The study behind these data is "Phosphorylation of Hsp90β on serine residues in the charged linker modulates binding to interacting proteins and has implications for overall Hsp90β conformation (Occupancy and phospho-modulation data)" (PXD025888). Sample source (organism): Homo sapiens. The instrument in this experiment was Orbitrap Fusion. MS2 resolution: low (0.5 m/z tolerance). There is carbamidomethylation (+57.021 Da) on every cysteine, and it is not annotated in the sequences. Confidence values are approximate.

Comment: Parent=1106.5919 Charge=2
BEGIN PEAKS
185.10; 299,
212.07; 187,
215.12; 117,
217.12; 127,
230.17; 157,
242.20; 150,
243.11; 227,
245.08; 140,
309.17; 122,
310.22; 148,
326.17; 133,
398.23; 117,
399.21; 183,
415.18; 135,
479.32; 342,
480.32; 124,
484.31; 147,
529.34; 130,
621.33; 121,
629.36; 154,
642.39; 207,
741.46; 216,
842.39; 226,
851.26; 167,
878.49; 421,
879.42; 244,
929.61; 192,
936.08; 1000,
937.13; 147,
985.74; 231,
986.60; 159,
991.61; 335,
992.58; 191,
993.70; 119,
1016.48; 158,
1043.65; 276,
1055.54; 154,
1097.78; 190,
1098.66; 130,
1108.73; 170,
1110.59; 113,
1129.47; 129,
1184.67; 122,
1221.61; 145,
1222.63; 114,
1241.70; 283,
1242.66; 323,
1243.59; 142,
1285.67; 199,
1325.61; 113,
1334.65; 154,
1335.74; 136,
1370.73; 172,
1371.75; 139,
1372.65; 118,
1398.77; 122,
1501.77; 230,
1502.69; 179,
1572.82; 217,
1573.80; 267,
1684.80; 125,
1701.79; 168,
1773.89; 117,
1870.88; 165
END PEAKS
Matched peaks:
y1: 185.10
a2: 215.12
b2: 243.11
b4: 399.21
a5: 484.31
y4: 529.34
y10^2: 621.33
y5: 642.39
y6: 741.46
b8: 842.39
y7: 878.49
y7 M+1: 879.42
y16^2: 936.08
y17^2: 985.74
y8: 991.61
y8 M+1: 992.58
parent-H2O^2: 1097.78
b11: 1221.61
b11 M+1: 1222.63
y10: 1241.70
b12: 1334.65
b12 M+1: 1335.74
y11: 1370.73
y11 M+1: 1371.75
y12: 1501.77
y12 M+1: 1502.69
y13: 1572.82
y16: 1870.88
Proposed peptide: LEVGIQAMEHLIHVLQTDR(+10.01) (99%)
Molecular formula: C90[13C]6H160N24[15N]4O29S | Precursor mass error: -0.8 ppm | Intensity explained: 53% | Protein match: General vesicular transport factor p115 (USO1, O60763) | Residues: 55-73 | Precursor neutral mass: 2211.169 Da | Residues whose order the peaks leave open: L1-E2, I5-Q6, H10-L11, Q16-D18